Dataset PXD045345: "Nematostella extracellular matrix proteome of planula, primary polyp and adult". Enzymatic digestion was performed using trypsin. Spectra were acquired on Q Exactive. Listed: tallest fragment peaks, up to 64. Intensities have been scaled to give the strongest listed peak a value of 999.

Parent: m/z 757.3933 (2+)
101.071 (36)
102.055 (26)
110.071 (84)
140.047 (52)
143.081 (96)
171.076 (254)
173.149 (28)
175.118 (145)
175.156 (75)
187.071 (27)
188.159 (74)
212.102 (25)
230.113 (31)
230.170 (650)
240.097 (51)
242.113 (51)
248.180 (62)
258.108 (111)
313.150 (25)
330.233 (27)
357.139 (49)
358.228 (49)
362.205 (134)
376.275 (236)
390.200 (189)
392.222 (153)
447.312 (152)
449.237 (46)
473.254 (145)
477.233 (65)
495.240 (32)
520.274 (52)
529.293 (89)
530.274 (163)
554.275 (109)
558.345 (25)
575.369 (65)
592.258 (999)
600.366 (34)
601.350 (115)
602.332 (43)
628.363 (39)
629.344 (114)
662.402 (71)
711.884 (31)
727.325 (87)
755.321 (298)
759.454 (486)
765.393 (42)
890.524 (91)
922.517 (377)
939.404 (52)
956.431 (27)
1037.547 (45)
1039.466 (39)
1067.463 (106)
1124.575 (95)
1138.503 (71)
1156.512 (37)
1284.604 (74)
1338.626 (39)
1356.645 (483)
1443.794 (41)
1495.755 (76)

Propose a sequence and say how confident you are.
(tmt)-C(cam)SDYPSQAK(tmt) - confident

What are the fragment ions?
b_3	592.258
intact tag	230.170
y_5	759.454
y_6	922.517
b_4	755.321
y_1	376.275
b_1	390.200
y_2	447.312
a_1	362.205
y_8-NH3²⁺	554.275
b_7	1067.463
y_8	1124.575
a_4	727.325
y_4	662.402
b_8	1138.503
y_3	575.369
b_2	477.233
b_6	939.404
a_2	449.237
y_7	1037.547
a_7	1039.466
Imm-Q	101.071
internal PSQ	313.150
y_3-NH3	558.345

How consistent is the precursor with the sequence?
The error is +4.8 ppm, given a calculated m/z of 757.3897.

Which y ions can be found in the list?
y1, y2, y3, y4, y5, y6, y7 and y8.

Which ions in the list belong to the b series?
b1, b2, b3, b4, b6, b7 and b8.